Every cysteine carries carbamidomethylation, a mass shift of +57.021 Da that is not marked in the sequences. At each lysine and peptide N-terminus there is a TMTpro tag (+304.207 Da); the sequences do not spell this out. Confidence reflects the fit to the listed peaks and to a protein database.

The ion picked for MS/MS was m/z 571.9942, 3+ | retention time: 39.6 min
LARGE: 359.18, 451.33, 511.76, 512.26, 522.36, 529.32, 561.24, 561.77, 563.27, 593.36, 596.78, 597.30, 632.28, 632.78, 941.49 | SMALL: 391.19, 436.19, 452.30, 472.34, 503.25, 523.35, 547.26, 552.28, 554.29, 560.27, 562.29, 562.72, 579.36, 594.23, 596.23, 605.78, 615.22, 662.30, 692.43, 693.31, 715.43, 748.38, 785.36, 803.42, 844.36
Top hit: AIEEQM[Oxidation]VAAK, 0.90
PTMs: oxidation on M6; Calculated mass: 1712.9628 Da; Precursor error: -1.2 ppm; Bonds covered: 4 of 9; Protein match: RNA cytidine acetyltransferase (NAT10, Q9H0A0); Position in protein: 913-922
Explained peaks:
y1+ 451.33
b7++ 561.24
b8++ 596.78
b6++ 511.76
y2+ 522.36
y3+ 593.36
b9++ 632.28
y4+ 692.43
y2+ isotope 523.35
y1+ isotope 452.30
y3+ isotope 594.23
b7-H2O++ 552.28

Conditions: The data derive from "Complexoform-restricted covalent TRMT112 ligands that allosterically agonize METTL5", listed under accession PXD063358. Taxon: Homo sapiens. The digesting enzyme was trypsin. Ion dissociation was performed by CID. Expect fragment mass errors of up to 0.5 m/z.